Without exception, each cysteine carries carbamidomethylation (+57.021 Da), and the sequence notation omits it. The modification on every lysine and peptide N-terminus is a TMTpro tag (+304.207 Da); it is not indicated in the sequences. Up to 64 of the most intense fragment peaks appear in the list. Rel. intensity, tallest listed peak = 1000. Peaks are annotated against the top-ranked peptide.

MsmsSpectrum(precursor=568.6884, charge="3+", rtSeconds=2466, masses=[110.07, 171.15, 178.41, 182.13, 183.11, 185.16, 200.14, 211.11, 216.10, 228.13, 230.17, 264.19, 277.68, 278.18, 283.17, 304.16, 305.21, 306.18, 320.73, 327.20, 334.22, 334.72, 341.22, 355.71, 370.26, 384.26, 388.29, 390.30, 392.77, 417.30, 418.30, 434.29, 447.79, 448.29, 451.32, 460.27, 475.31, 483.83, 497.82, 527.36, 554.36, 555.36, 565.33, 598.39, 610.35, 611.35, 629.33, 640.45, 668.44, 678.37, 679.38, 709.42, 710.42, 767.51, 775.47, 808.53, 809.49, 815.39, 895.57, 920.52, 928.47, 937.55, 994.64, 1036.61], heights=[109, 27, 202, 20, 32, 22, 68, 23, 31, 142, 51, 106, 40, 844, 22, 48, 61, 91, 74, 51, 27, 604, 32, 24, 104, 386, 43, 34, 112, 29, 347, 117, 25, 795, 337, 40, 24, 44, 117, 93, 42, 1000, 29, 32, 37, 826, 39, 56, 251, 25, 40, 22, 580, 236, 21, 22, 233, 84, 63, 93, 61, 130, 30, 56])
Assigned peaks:
y_1 +K	451.32
y_2 +C	611.35
y_2++	306.18
y_3 +V	710.42
y_3++	355.71
y_4 +V	809.49
y_5 +Q	937.55
y_6 +V	1036.61
b_1 +L	418.30
b_2 +H	555.36
b_2++	278.18
b_3 +I	668.44
b_3++	334.72
b_4 +V	767.51
b_4++	384.26
b_5 +Q	895.57
b_5++	448.29
b_6 +V	994.64
b_6++	497.82
y_1-NH3	434.29
y_5-NH3	920.52
a_1	390.30
a_2	527.36
a_3	640.45
internal-VQ-CO	200.14
internal-VQ	228.13
internal-VQV	327.20
internal-IVQ	341.22
Imm-H	110.07
whole tag	305.21
Interpretation: LHIVQVVCK
Match probability: 99%
Alternatives: nothing close
Monoisotopic mass: 1703.0413 Da
Bond coverage: 8 of 8
Protein match: Chloride intracellular channel protein 1 (CLIC1, O00299)
Protein positions: 184-192

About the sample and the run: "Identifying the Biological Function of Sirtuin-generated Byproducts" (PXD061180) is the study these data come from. This one is from Homo sapiens. Sample conditions: strain: HCT116; material: cell lysate; extract: soluble fraction after 48-58 °C heat gradient; multiplexed treatments: water control, O-acetyl-ADP-ribose, ADP-ribose, nicotinamide, NAD, AMP (1 mM each). Proteolysis: trypsin. MS instrument: Orbitrap Fusion Lumos | fragmentation: HCD.